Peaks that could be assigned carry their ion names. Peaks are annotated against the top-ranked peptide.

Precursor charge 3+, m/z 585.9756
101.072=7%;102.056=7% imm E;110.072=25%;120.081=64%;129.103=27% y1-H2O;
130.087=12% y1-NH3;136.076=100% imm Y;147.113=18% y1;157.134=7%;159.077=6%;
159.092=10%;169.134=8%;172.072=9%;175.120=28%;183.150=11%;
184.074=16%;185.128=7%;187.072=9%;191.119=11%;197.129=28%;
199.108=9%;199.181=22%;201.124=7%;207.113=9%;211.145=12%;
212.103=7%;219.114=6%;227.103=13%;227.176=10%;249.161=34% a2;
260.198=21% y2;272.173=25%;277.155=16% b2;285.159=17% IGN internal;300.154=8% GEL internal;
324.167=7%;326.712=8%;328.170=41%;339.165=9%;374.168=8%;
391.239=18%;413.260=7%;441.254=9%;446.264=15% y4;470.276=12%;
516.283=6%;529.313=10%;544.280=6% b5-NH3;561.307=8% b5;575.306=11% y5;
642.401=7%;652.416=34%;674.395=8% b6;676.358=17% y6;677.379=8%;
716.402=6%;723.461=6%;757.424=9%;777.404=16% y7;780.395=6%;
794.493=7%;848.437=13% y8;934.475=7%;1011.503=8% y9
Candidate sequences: {"LYIGNLAYATTEGELK": "almost certain, 99%"}
Mods: none
Theoretical neutral mass: 1754.9091 Da
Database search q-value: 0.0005
Protein: Grp1p (NCU07735, Q7S8Q6)
Location: 54-69
Species: Neurospora crassa
Precursor neutral mass: 1754.905 Da

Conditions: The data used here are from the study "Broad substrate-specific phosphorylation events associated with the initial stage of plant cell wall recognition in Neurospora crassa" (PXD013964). Source organism: Neurospora crassa. Sample conditions: strain: FGSC 2489; genotype: wild type; medium: Vogel's salts, pre-grown on 2% sucrose; treatment: D-xylose; dose: 2 mM; time: 2 minute. Enzyme used for proteolysis: trypsin. What were the spectra measured on? Q Exactive.